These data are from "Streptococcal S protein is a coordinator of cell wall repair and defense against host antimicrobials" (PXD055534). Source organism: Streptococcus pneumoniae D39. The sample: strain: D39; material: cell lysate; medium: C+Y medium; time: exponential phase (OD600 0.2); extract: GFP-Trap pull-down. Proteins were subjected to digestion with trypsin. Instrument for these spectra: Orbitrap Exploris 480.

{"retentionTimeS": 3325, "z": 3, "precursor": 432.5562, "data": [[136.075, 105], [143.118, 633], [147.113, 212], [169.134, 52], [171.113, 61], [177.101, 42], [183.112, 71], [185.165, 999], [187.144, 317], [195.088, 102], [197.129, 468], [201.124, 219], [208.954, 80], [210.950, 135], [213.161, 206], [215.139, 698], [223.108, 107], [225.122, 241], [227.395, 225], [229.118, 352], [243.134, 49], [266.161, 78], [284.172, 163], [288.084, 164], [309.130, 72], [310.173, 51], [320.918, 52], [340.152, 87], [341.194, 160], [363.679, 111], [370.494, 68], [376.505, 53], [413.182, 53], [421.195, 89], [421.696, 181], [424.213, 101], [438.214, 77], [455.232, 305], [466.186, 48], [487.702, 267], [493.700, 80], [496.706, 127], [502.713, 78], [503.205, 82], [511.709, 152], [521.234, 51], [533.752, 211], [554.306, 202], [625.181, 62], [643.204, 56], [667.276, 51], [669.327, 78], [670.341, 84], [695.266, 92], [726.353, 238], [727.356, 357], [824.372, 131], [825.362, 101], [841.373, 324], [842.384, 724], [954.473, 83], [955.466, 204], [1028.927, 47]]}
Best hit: LVELDGDVNGHK
Match probability: 0.99
Next best: -
Modifications: none
Molecular formula: C55H90N16O20
Precursor mass error: -3.8 ppm
Explained intensity: 36%
Bonds covered: 10 of 11
Organism: Aequorea victoria
Precursor neutral mass: 1294.647 Da
Ions assigned: y1 (147.113), a2 (185.165), b2 (213.161), y2-H2O (266.161), y2 (284.172), int(DGD) (288.084), int(NGH) (309.130), y3 (341.194), y7 2+ (363.679), y8 2+ (421.195), y4-NH3 (438.214), y4 (455.232), y10-NH3 2+ (533.752), y5 (554.306), y6 (669.327), y7 (726.353), y8 (841.373), y9 (954.473), b9 (955.466)